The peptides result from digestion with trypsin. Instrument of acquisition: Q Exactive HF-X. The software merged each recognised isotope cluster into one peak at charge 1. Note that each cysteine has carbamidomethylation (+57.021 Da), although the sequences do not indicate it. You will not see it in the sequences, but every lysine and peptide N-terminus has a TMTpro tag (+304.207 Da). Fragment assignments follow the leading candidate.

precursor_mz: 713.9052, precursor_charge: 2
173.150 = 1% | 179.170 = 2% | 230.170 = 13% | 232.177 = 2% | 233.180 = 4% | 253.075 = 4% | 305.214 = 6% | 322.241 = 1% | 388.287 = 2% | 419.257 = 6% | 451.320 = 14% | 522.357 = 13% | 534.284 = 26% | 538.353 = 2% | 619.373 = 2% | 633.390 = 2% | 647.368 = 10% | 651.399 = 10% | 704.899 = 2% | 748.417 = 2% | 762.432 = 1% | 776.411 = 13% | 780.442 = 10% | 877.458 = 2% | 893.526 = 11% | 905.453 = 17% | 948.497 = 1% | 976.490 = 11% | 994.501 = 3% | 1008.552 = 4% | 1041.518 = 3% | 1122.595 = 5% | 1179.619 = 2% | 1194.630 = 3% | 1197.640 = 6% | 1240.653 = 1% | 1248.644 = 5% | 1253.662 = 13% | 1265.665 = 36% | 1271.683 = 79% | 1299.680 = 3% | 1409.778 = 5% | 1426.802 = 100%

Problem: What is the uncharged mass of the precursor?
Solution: Multiplying (m/z − 1.00728) by 2 gives a neutral mass of 1425.796 Da.

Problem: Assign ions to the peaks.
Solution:
1426.80: precursor
534.28: b2
905.45: b5
451.32: y1
776.41: b4
522.36: y2
976.49: b6
893.53: y5
647.37: b3
780.44: y4
651.40: y3
305.21: tag ion
419.26: b1
1008.55: y6
704.90: precursor-H2O++
877.46: a5
619.37: a3
633.39: y3-H2O
748.42: a4
762.43: y4-H2O
948.50: a6

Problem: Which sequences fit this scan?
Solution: NDIEEAK
P(correct): 0.99
Competing matches: none

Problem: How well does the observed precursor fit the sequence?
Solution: By calculation the m/z is 713.9053, which means an error of -0.1 ppm.